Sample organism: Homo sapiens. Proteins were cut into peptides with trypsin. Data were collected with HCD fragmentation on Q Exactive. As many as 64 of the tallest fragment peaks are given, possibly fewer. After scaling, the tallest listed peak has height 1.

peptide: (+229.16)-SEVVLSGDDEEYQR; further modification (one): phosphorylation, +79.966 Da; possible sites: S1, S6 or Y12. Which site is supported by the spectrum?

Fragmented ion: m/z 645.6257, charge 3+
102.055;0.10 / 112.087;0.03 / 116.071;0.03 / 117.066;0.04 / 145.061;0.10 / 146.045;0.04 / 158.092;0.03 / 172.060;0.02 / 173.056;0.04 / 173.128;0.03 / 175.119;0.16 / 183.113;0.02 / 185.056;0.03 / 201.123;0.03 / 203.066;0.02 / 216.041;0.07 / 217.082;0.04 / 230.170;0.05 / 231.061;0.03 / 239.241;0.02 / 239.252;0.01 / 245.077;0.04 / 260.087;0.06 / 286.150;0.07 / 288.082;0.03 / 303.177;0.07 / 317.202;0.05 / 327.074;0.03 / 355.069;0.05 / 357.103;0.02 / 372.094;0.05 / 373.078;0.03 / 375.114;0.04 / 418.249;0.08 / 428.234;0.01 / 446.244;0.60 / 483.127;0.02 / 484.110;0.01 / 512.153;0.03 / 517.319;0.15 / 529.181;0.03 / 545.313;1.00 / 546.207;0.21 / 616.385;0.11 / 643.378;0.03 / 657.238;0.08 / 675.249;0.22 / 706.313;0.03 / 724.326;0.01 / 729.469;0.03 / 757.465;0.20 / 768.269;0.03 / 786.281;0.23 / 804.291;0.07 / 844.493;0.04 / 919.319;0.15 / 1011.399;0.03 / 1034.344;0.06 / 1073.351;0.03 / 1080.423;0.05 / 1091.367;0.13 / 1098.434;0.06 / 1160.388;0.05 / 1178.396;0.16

The modified site is Y12, giving (+229.16)-SEVVLSGDDEEY(+79.97)QR. For y3 at 546.207, y4 at 675.249 and y6 at 919.319, Y12 gives a match and placement on S6 gives none. The observation of b2 at 446.244, b3 at 545.313 and y4 at 675.249 is consistent with Y12 and inconsistent with S1.

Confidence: confident, 99%
Marked peaks: 102.055 (immonium E) | 112.087 (immonium R-NH3) | 117.066 (internal SG-CO) | 145.061 (internal SG) | 158.092 (y1-NH3) | 173.056 (internal GD) | 173.128 (internal LS-CO) | 175.119 (y1) | 183.113 (internal LS-H2O) | 201.123 (internal LS) | 203.066 (internal DD-CO) | 216.041 (immonium Y(ph)) | 217.082 (internal DE-CO) | 230.170 (tag ion) | 231.061 (internal DD) | 245.077 (internal DE) | 260.087 (internal SGD) | 286.150 (y2-NH3) | 288.082 (internal GDD) | 303.177 (y2) | 317.202 (b1) | 355.069 (internal EY(+79.97)-H2O) | 372.094 (internal Y(+79.97)Q) | 373.078 (internal EY(+79.97)) | 375.114 (internal SGDD) | 418.249 (a2) | 428.234 (b2-H2O) | 446.244 (b2) | 517.319 (a3) | 529.181 (y3-NH3) | 545.313 (b3) | 546.207 (y3) | 657.238 (y4-H2O) | 675.249 (y4) | 729.469 (a5) | 757.465 (b5) | 786.281 (y5-H2O) | 804.291 (y5) | 844.493 (b6) | 919.319 (y6) | 1034.344 (y7) | 1073.351 (y8-H2O) | 1091.367 (y8) | 1160.388 (y9-H2O) | 1178.396 (y9)